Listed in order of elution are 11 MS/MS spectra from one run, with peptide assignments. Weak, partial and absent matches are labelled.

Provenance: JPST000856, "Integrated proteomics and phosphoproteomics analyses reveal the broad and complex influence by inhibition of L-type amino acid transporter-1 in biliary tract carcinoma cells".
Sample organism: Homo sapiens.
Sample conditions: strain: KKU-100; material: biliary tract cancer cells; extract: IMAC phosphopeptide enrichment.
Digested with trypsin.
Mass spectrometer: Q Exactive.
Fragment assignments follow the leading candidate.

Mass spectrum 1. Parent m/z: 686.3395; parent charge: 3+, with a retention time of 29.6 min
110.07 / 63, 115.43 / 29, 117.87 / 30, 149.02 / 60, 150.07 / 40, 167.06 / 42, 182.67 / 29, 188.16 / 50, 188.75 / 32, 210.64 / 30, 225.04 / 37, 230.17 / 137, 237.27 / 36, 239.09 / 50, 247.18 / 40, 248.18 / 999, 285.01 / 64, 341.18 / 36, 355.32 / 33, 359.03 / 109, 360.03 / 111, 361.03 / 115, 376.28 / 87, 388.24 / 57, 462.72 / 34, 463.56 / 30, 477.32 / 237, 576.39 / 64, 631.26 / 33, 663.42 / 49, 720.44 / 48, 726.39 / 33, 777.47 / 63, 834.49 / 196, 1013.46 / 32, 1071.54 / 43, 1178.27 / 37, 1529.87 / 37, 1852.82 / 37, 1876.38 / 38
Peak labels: {"376.28": "y1+ +K[TMT6plex]", "477.32": "y2+ +T", "576.39": "y3+ +V", "663.42": "y4+ +S", "720.44": "y5+ +G", "777.47": "y6+ +G", "834.49": "y7+ +G", "388.24": "b2+ +[TMT6plex]-AS", "341.18": "b5-H3PO4++", "110.07": "imm(H)", "230.17": "intact tag"}
Best candidate: [TMT6plex]-ASSHS[Phospho]SQTQGGGSVTK[TMT6plex] (confidence 65%); [TMT6plex]-ASS[Phospho]HSSQTQGGGSVTK[TMT6plex] (confidence 25%)
The fragments leave the site open.
Protein match: Prelamin-A/C (LMNA, P02545); Location: 402-417; Protein's organism: Homo sapiens

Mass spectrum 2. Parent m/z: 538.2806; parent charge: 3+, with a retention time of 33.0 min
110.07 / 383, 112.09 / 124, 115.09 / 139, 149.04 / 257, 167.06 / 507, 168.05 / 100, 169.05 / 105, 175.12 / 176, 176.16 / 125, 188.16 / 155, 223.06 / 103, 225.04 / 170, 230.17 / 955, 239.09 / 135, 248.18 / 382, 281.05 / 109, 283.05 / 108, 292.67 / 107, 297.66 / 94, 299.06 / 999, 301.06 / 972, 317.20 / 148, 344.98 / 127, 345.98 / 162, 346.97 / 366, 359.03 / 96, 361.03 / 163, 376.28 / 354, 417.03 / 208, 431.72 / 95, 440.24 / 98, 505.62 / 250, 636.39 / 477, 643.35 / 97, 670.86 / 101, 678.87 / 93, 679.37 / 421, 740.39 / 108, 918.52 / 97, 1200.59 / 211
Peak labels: {"376.28": "y1+ +K[TMT6plex]", "636.39": "y3+ +PY", "317.20": "b1+ +[TMT6plex]-S", "297.66": "b4-H3PO4++", "440.24": "b6-H3PO4++", "505.62": "precursor-H3PO4+++", "110.07": "imm(H)", "112.09": "imm(R-NH3)", "230.17": "intact tag"}
Best candidate: [TMT6plex]-SHT[Phospho]GERPYK[TMT6plex] (confidence 95%)
Modifications: a TMT 6/10/11-plex tag on the N-terminus, phosphorylation on T3 and a TMT 6/10/11-plex tag on K9; Molecular formula: C62[13C]8H112N17[15N]2O22P; Precursor error: +1.5 ppm

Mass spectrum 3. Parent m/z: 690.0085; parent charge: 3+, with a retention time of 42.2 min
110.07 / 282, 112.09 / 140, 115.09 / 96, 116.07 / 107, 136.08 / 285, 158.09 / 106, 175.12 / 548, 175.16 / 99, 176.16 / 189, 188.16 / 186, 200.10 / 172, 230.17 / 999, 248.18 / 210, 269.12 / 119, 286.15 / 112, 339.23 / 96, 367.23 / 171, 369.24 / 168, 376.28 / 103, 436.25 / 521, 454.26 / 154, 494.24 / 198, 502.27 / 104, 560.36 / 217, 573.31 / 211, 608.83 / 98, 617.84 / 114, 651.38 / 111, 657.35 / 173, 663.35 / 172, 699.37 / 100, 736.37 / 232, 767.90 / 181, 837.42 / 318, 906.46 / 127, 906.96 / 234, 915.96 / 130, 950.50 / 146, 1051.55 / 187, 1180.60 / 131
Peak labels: {"175.12": "y1+ +R", "502.27": "y4+ +QAQ", "573.31": "y5+ +A", "736.37": "y6+ +Y", "837.42": "y7+ +T", "950.50": "y8+ +L", "1051.55": "y9+ +T", "1180.60": "y10+ +E", "767.90": "y13++ +PTR", "367.23": "b1+ +[TMT6plex]-H", "158.09": "y1-NH3+", "286.15": "y2-NH3+", "436.25": "b2-H3PO4+", "617.84": "b9-H3PO4++", "699.37": "b10-H3PO4++", "339.23": "a1+", "657.35": "precursor-H3PO4+++", "200.10": "internal AQ", "110.07": "imm(H)", "112.09": "imm(R-NH3)", "136.08": "imm(Y)", "230.17": "intact tag"}
Best candidate: [TMT6plex]-HS[Phospho]PTRETLTYAQAQR (confidence 90%); [TMT6plex]-HSPT[Phospho]RETLTYAQAQR (confidence 10%)
The fragments leave the site open.
Modifications: a TMT 6/10/11-plex tag on the N-terminus and phosphorylation on S2; Molecular formula: C82[13C]4H140N26[15N]O30P; Precursor error: -3.1 ppm; Protein match: Bromodomain-containing protein 1 (BRD1, O95696); Location: 24-38; Protein's organism: Homo sapiens

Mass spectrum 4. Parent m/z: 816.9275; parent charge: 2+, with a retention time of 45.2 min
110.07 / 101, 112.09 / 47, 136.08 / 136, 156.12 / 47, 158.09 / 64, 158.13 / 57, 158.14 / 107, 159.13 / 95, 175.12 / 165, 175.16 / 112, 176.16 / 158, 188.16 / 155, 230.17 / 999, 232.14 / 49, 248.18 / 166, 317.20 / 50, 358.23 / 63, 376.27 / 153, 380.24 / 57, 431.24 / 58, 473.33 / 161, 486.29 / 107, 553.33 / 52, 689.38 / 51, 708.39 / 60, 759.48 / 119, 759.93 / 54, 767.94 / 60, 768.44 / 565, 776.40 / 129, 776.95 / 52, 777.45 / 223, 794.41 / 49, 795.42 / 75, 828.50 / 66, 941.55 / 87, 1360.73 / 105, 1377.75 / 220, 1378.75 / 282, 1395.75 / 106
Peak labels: {"175.12": "y1+ +R", "232.14": "y2+ +G", "431.24": "y4+ +AQ", "759.48": "b3+ +[TMT6plex]-GK[TMT6plex]D", "158.09": "y1-NH3+", "776.40": "y7-H3PO4+", "828.50": "b4-H3PO4+", "767.94": "precursor-H3PO4++", "112.09": "imm(R-NH3)", "136.08": "imm(Y)", "230.17": "intact tag"}
Best candidate: [TMT6plex]-GK[TMT6plex]DS[Phospho]LYAQGR (confidence 98%)
Modifications: a TMT 6/10/11-plex tag on the N-terminus, a TMT 6/10/11-plex tag on K2 and phosphorylation on S4; Molecular formula: C62[13C]8H116N17[15N]2O23P; Precursor error: -2.1 ppm; Protein match: Ribosomal protein eL42-like (RPL36AL, Q969Q0); Location: 29-38; Protein's organism: Homo sapiens

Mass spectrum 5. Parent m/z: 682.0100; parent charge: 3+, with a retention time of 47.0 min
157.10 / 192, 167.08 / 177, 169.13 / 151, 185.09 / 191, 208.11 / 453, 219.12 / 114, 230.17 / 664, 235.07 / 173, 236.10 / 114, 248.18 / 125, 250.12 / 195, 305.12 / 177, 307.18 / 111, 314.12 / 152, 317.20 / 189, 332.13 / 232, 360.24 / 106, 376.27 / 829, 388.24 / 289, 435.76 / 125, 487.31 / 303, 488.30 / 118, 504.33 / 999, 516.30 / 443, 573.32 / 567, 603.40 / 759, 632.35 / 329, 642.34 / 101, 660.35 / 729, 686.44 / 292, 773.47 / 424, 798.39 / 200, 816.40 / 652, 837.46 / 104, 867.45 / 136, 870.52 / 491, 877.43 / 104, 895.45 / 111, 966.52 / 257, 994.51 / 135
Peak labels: {"376.27": "y1+ +K[TMT6plex]", "504.33": "y2+ +Q", "603.40": "y3+ +V", "837.46": "y5+ +SM[Oxidation]", "317.20": "b1+ +[TMT6plex]-S", "388.24": "b2+ +A", "516.30": "b3+ +Q", "573.32": "b4+ +G", "660.35": "b5+ +S", "487.31": "y2-NH3+", "686.44": "y4-CH4SO+", "773.47": "y5-CH4SO+", "870.52": "y6-CH4SO+", "642.34": "b5-H2O+", "816.40": "b7-H3PO4+", "360.24": "a2+", "488.30": "a3+", "632.35": "a5+", "157.10": "internal PS-CO", "167.08": "internal PS-H2O", "185.09": "internal PS", "235.07": "internal SM[Oxidation]", "314.12": "internal PSM[Oxidation]-H2O", "332.13": "internal PSM[Oxidation]", "230.17": "intact tag"}
Best candidate: [TMT6plex]-SAQGSSS[Phospho]PVPSM[Oxidation]VQK[TMT6plex] (confidence 80%); [TMT6plex]-SAQGSS[Phospho]SPVPSM[Oxidation]VQK[TMT6plex] (confidence 15%)
The fragments leave the site open.
Protein match: Nuclear pore complex protein Nup214 (NUP214, P35658); Location: 651-665; Protein's organism: Homo sapiens

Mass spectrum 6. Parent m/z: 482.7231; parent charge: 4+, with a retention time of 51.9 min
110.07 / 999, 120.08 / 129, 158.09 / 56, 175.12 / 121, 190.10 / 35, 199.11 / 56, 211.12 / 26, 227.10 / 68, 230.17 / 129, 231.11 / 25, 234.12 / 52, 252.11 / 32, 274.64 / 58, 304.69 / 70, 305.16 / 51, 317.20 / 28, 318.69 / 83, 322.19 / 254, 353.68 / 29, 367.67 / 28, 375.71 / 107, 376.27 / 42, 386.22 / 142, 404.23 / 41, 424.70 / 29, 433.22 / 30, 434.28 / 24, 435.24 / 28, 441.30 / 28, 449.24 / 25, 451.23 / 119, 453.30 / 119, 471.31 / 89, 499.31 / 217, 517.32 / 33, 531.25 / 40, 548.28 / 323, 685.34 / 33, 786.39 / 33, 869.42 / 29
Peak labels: {"175.12": "y1+ +R", "322.19": "y2+ +F", "451.23": "y3+ +E", "548.28": "y4+ +P", "274.64": "y4++", "685.34": "y5+ +H", "786.39": "y6+ +T", "317.20": "b1+ +[TMT6plex]-S", "367.67": "b4++ +S[Phospho]IH", "424.70": "b5++ +N", "158.09": "y1-NH3+", "305.16": "y2-NH3+", "433.22": "y3-H2O+", "531.25": "y4-NH3+", "869.42": "y7-CH4SO+", "386.22": "b2-H3PO4+", "499.31": "b3-H3PO4+", "318.69": "b4-H3PO4++", "375.71": "b5-H3PO4++", "449.24": "b6-H3PO4++", "199.11": "internal PE-CO", "227.10": "internal PE", "252.11": "internal HN", "110.07": "imm(H)", "120.08": "imm(F)", "230.17": "intact tag"}
Best candidate: [TMT6plex]-SS[Phospho]IHNFM[Oxidation]THPEFR (confidence 90%); [TMT6plex]-S[Phospho]SIHNFM[Oxidation]THPEFR (confidence 10%)
The fragments leave the site open.
Modifications: a TMT 6/10/11-plex tag on the N-terminus, phosphorylation on S2 and oxidation on M7; Molecular formula: C79[13C]4H124N22[15N]O26PS; Precursor error: -0.9 ppm; Protein match: Plasma membrane calcium-transporting ATPase 1 (ATP2B1, P20020); Location: 1139-1151; Protein's organism: Homo sapiens

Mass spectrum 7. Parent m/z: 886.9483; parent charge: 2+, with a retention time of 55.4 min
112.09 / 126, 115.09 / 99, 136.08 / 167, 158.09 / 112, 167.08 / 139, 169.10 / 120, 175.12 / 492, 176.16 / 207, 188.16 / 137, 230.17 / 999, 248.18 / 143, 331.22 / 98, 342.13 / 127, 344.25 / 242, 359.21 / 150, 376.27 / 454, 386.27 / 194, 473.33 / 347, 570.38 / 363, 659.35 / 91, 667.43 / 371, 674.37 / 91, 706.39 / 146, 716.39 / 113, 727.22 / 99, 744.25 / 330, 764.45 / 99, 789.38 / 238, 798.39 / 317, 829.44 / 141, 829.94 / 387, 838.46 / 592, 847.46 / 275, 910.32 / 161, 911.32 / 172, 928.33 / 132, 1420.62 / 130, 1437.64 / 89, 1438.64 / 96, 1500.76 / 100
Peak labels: {"175.12": "y1+ +R", "706.39": "y6+", "359.21": "b1+ +[TMT6plex]-E", "716.39": "b4+ +SNR", "158.09": "y1-NH3+", "331.22": "a1+", "112.09": "imm(R-NH3)", "136.08": "imm(Y)", "230.17": "intact tag"}
Best candidate: [TMT6plex]-ESNRLS[Phospho]APSYLAR (confidence 80%); something else (confidence 20%)

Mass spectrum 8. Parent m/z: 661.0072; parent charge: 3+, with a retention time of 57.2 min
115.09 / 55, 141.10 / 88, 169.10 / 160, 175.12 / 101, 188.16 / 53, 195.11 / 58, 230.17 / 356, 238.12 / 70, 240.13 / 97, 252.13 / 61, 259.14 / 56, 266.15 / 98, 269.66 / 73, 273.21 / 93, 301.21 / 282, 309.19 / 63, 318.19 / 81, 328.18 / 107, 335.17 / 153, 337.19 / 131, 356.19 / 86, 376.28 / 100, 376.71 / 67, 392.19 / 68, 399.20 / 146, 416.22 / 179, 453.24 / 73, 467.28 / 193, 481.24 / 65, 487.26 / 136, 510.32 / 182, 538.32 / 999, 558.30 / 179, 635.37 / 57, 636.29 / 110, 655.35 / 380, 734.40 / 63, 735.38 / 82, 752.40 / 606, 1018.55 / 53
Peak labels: {"175.12": "y1+ +R", "416.22": "y4+ +PSG", "487.26": "y5+ +A", "558.30": "y6+ +A", "655.35": "y7+ +P", "328.18": "y7++", "752.40": "y8+ +P", "376.71": "y8++", "301.21": "b1+ +[TMT6plex]-A", "636.29": "b4+ +PS[Phospho]A", "399.20": "y4-NH3+", "734.40": "y8-H2O+", "735.38": "y8-NH3+", "467.28": "b3-H3PO4+", "538.32": "b4-H3PO4+", "635.37": "b5-H3PO4+", "1018.55": "b10-H3PO4+", "273.21": "a1+", "141.10": "internal AP-CO", "169.10": "internal AP", "195.11": "internal PP", "240.13": "internal PAA", "252.13": "internal PPG", "266.15": "internal APP", "337.19": "internal PPAA", "481.24": "internal PPGTGA", "230.17": "intact tag"}
Best candidate: [TMT6plex]-APS[Phospho]APPGTGALPPAAPSGR (confidence 99%)
Modifications: a TMT 6/10/11-plex tag on the N-terminus and phosphorylation on S3; Molecular formula: C81[13C]4H139N23[15N]O28P; Precursor error: -1.8 ppm; Protein match: Probable E3 ubiquitin-protein ligase IRF2BPL (IRF2BPL, Q9H1B7); Location: 517-535; Protein's organism: Homo sapiens

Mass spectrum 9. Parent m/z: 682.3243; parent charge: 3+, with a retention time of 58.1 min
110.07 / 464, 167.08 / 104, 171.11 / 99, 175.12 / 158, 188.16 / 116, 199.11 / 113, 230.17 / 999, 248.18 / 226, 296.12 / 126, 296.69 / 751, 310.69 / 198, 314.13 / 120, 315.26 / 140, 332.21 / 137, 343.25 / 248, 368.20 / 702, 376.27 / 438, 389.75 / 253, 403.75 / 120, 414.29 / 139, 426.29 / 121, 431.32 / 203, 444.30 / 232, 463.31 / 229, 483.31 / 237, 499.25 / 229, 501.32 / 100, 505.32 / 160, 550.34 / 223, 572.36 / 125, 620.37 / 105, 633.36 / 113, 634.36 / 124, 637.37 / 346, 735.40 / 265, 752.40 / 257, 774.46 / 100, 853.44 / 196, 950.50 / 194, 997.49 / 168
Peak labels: {"376.27": "y1+ +K[TMT6plex]", "463.31": "y2+ +S", "550.34": "y3+ +S", "637.37": "y4+ +S", "752.40": "y5+ +D", "853.44": "y6+ +T", "950.50": "y7+ +P", "343.25": "b1+ +[TMT6plex]-I", "414.29": "b2+ +A", "483.31": "b3-H3PO4+", "620.37": "b4-H3PO4+", "310.69": "b4-H3PO4++", "735.40": "b5-H3PO4+", "368.20": "b5-H3PO4++", "997.49": "b7-H3PO4+", "499.25": "b7-H3PO4++", "315.26": "a1+", "171.11": "internal PT-CO", "199.11": "internal PT", "296.12": "internal DPT-H2O", "314.13": "internal DPT", "110.07": "imm(H)", "230.17": "intact tag"}
Best candidate: [TMT6plex]-IAS[Phospho]HDFDPTDSSSK[TMT6plex] (confidence 99%)
Modifications: a TMT 6/10/11-plex tag on the N-terminus, phosphorylation on S3 and a TMT 6/10/11-plex tag on K14; Molecular formula: C79[13C]8H136N19[15N]2O33P; Precursor error: -2.2 ppm; Protein match: Rho guanine nucleotide exchange factor 12 (ARHGEF12, Q9NZN5); Location: 39-52; Protein's organism: Homo sapiens

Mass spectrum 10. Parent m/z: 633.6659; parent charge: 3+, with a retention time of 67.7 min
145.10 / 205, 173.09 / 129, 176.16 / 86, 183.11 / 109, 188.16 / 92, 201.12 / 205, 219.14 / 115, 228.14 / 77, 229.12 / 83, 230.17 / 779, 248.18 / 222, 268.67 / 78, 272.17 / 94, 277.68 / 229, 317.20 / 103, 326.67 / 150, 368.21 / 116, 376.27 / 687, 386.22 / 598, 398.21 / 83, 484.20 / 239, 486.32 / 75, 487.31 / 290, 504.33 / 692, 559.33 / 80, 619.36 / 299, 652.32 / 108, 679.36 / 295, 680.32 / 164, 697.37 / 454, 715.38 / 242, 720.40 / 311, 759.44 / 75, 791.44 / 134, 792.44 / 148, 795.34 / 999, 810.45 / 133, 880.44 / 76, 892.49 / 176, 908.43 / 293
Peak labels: {"376.27": "y1+ +K[TMT6plex]", "504.33": "y2+ +Q", "619.36": "y3+ +D", "720.40": "y4+ +T", "791.44": "y5+ +A", "892.49": "y6+ +T", "317.20": "b1+ +[TMT6plex]-S", "484.20": "b2+ +S[Phospho]", "680.32": "b4+ +PV", "795.34": "b5+ +D", "908.43": "b6+ +L", "486.32": "y2-H2O+", "487.31": "y2-NH3+", "386.22": "b2-H3PO4+", "697.37": "b5-H3PO4+", "810.45": "b6-H3PO4+", "652.32": "a4+", "880.44": "a6+", "145.10": "internal TA-CO", "173.09": "internal TA", "183.11": "internal VT-H2O", "201.12": "internal VT", "229.12": "internal DL", "230.17": "intact tag"}
Best candidate: [TMT6plex]-SS[Phospho]PVDLVTATDQK[TMT6plex] (confidence 99%)
Modifications: a TMT 6/10/11-plex tag on the N-terminus, phosphorylation on S2 and a TMT 6/10/11-plex tag on K13; Molecular formula: C73[13C]8H138N17[15N]2O30P; Precursor error: -2.4 ppm; Protein match: Inositol monophosphatase 1 (IMPA1, P29218); Location: 37-49; Protein's organism: Homo sapiens

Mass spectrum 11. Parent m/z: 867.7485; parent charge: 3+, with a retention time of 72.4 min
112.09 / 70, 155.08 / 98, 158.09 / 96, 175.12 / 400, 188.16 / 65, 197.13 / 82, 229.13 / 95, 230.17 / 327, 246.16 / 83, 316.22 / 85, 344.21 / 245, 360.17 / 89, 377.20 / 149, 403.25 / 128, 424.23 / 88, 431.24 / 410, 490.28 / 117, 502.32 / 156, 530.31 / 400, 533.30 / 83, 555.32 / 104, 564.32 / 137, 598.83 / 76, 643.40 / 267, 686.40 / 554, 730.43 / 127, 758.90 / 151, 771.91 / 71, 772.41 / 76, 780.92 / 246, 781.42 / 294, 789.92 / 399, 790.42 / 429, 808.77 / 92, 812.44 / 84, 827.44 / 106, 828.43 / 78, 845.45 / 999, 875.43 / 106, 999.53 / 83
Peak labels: {"175.12": "y1+ +R", "246.16": "y2+ +A", "377.20": "y3+ +M", "490.28": "y4+ +I", "686.40": "y6+ +PV", "344.21": "b1+ +[TMT6plex]-N", "431.24": "b2+ +S", "530.31": "b3+ +V", "643.40": "b4+ +L", "730.43": "b5+ +S", "845.45": "b6+ +D", "999.53": "b8+ +PG", "158.09": "y1-NH3+", "229.13": "y2-NH3+", "360.17": "y3-NH3+", "555.32": "y10-H3PO4++", "827.44": "b6-H2O+", "828.43": "b6-NH3+", "316.22": "a1+", "403.25": "a2+", "502.32": "a3+", "155.08": "internal PG", "197.13": "internal PV", "112.09": "imm(R-NH3)", "230.17": "intact tag"}
Best candidate: [TMT6plex]-NSVLSDPGLDS[Phospho]PRTS[Phospho]PVIMAR (confidence 80%); [TMT6plex]-NSVLSDPGLDS[Phospho]PRT[Phospho]SPVIMAR (confidence 10%)
The fragments leave the site open.
Protein match: Rho guanine nucleotide exchange factor 11 (ARHGEF11, O15085); Location: 241-261; Protein's organism: Homo sapiens